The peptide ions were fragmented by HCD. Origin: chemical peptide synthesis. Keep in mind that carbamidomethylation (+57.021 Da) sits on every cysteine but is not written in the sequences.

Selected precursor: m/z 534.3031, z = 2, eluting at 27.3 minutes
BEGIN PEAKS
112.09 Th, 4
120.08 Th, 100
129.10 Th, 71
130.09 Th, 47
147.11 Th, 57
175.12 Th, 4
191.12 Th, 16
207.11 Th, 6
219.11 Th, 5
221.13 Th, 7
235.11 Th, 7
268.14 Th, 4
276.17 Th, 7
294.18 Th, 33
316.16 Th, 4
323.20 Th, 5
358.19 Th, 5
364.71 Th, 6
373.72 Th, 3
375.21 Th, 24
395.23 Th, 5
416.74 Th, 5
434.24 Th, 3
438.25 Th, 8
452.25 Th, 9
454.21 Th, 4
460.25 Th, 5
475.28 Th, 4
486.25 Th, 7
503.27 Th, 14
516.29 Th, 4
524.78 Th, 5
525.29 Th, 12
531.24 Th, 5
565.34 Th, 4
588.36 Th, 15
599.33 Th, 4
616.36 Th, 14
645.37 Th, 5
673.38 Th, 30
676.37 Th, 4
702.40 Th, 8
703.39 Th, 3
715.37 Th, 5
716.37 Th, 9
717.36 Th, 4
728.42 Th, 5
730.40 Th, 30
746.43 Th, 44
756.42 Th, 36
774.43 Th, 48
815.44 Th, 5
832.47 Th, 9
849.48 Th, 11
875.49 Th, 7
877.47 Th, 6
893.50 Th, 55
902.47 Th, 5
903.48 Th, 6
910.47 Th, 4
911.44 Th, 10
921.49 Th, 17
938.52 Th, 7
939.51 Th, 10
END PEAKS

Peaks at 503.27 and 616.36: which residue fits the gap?
Here the gap is 113.09, a match for leucine or isoleucine (L/I) with its residue mass of 113.08.

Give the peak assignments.
imm R-17	112.09
imm F	120.08
y1-18	129.10
y1-17	130.09
y1	147.11
a2	191.12
b2	219.11
y2-18	276.17
y2	294.18
b3-17	358.19
b3	375.21
y3	395.23
y7-17^2	416.74
y4-18	434.24
y4	452.25
a4	475.28
b4-17	486.25
b4	503.27
parent-18^2	525.29
y5	565.34
a5	588.36
b5-17	599.33
b5	616.36
b6	673.38
y6-17	676.37
a7	746.43
b7-18	756.42
b7	774.43
y7-17	832.47
a8	893.50
b8-18	903.48
b8	921.49

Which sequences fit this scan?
{"AFRQLGTFK": "high"}